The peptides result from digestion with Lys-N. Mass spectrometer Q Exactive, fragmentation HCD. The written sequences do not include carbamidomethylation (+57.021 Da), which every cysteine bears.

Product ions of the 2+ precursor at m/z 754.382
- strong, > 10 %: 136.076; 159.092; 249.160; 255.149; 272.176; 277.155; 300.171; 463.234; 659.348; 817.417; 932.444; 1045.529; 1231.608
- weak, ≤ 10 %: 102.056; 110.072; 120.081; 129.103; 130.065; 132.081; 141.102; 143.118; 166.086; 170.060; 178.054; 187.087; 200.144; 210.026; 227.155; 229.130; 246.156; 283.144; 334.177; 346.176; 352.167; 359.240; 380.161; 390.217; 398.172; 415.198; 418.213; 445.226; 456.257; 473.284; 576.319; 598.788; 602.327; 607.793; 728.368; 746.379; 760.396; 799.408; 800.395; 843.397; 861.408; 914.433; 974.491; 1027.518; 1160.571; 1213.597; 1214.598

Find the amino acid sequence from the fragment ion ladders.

Since the precursor at m/z 754.382 has charge 2+, its neutral mass is 1506.749 Da.

y ions in order from the C-terminus, measured from water plus a proton (19.018):
y2 246.156: +227.138 = a gap (could be A + R, or L/I + N, or Q + V, in either order)
y3 359.240: +113.084 = L/I
y4 473.284: +114.044 = N
y5 602.327: +129.043 = E
y6 659.348: +57.021 = G
y7 760.396: +101.048 = T
y8 817.417: +57.021 = G
y9 932.444: +115.027 = D
y10 1045.529: +113.085 = L/I
y11 1231.608: +186.079 = W
How far from the last y ion to MH+? 276.15 = a gap (could be L/I + Y, in either order)

The b series is read from the N-terminus and starts from a proton (1.007):
b2 277.155: +276.148 = a gap (could be L/I + Y, in either order)
b3 463.234: +186.079 = W
b4 576.319: +113.085 = L/I

Putting the steps together: (276.148 Da)WLDGTGENL(227.138 Da). This is not a full sequence. I and L are not distinguished.

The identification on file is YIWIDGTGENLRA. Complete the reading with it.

276.148 = YI (calculated 276.147)
227.138 = RA (calculated 227.138)
Its calculated mass is 1506.747 Da, and the precursor gives 1506.749.

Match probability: 0.99
Explained peaks: imm W 159.092; y9 932.444; a2 249.160; y8 817.417; imm Y 136.076; int(IW-CO) 272.176; y10 1045.529; y11 1231.608; b2 277.155; b3 463.234; y6 659.348; int(IW) 300.171; y4 473.284; y7 760.396; y9-H2O 914.433; int(WID) 415.198; y2 246.156; y3 359.240; y5 602.327; y8-H2O 799.408; y11-H2O isotope 1214.598; y8-NH3 800.395; y10-H2O 1027.518; b4 576.319; y11-NH3 2+ 607.793; y4-NH3 456.257; y11-H2O 1213.597; b3-H2O 445.226; imm E 102.056; y2-NH3 229.130